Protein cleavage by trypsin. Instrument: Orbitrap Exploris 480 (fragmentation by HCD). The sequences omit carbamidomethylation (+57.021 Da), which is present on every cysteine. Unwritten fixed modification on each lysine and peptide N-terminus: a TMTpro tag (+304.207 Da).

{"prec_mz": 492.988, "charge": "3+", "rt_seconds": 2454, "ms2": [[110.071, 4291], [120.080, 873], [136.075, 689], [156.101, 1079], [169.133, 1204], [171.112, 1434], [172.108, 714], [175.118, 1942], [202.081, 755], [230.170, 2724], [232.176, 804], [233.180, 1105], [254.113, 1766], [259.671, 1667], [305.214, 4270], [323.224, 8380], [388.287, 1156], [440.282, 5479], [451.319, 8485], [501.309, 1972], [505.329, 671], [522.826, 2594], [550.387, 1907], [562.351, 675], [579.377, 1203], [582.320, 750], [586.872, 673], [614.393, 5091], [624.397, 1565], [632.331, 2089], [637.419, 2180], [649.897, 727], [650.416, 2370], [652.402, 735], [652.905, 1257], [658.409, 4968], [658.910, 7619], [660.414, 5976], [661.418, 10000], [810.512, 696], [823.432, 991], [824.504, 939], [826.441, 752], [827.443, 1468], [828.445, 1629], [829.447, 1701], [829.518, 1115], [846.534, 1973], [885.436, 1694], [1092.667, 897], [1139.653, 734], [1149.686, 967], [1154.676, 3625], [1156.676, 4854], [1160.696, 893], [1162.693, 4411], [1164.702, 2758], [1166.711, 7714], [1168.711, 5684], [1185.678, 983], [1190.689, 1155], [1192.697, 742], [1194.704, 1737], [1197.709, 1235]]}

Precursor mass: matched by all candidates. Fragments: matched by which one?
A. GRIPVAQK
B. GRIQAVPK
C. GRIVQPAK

(A)
Matched b and y ions per candidate: 5 for A, 3 for B and 3 for C.

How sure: very strong, 99%
Ions assigned: 451.32 is y1 | 614.39 is b3-NH3 | 305.21 is whole tag | 650.42 is y3 | 846.53 is y5 | 501.31 is b2-NH3 | 259.67 is b2^2 | 579.38 is y2 | 810.51 is b5-NH3 | 562.35 is y2-NH3